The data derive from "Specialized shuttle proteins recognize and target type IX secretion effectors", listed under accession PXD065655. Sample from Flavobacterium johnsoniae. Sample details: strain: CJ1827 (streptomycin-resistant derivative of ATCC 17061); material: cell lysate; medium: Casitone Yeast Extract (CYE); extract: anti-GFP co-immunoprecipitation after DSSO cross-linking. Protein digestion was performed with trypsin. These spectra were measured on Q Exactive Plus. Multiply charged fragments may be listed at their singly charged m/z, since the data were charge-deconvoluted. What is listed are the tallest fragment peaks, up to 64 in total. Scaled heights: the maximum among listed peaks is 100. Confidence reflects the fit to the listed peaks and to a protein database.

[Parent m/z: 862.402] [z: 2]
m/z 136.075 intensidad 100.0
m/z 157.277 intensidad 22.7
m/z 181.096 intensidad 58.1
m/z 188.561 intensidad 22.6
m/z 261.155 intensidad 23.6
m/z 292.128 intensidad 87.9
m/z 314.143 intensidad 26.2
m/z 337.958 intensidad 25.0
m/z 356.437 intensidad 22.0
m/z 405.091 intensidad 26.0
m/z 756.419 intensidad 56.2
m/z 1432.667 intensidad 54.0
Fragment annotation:
261.155,y2
756.419,y7
1432.667,y13
292.128,b2
136.075,Imm-Y
Best candidate: YQNASQM(+15.99)EPIGDLNK (prob. 60%)
Observed mass: 1722.789 Da